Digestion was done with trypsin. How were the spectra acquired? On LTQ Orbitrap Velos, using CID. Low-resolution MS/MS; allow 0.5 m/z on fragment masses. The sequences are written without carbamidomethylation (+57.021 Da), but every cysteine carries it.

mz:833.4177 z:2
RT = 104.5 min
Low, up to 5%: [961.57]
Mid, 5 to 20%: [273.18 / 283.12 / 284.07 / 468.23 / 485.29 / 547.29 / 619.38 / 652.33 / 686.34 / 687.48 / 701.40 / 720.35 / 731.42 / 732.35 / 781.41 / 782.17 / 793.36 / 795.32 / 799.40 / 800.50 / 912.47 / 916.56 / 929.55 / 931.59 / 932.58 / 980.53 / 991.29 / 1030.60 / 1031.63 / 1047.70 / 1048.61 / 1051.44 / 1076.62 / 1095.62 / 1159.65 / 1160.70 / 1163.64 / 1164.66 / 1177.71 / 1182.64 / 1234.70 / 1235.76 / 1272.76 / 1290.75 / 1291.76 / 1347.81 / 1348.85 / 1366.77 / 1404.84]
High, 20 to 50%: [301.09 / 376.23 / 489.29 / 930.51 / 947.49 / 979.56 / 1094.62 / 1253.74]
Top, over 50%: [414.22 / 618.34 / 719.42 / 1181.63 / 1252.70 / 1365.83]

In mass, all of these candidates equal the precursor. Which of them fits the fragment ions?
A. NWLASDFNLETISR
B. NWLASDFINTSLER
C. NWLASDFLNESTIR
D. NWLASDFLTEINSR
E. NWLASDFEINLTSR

Option D. b and y ions matched to peaks: 12 for A, 12 for B, 12 for C, 19 for D and 12 for E.

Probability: 99%
Peak labels: 273.18: a(2); 283.12: b(2)-H2O; 284.07: b(2)-NH3; 301.09: b(2); 376.23: y(3); 414.22: b(3); 468.23: b(4)-NH3; 485.29: b(4); 489.29: y(4); 618.34: y(5); 619.38: y(5) isotope; 687.48: b(6); 701.40: y(6)-H2O; 719.42: y(6); 720.35: y(6) isotope; 929.55: b(8)-H2O; 930.51: b(8)-NH3; 931.59: b(8)-NH3 isotope; 947.49: b(8); 961.57: y(8)-H2O; 979.56: y(8); 980.53: y(8) isotope; 1030.60: b(9)-H2O; 1031.63: b(9)-NH3; 1048.61: b(9); 1076.62: y(9)-H2O; 1094.62: y(9); 1095.62: y(9) isotope; 1159.65: b(10)-H2O; 1163.64: y(10)-H2O; 1177.71: b(10); 1181.63: y(10); 1182.64: y(10) isotope; 1234.70: y(11)-H2O; 1235.76: y(11)-H2O isotope; 1252.70: y(11); 1253.74: y(11) isotope; 1272.76: b(11)-H2O; 1290.75: b(11); 1291.76: b(11) isotope; 1347.81: y(12)-H2O; 1348.85: y(12)-H2O isotope; 1365.83: y(12); 1366.77: y(12) isotope; 1404.84: b(12)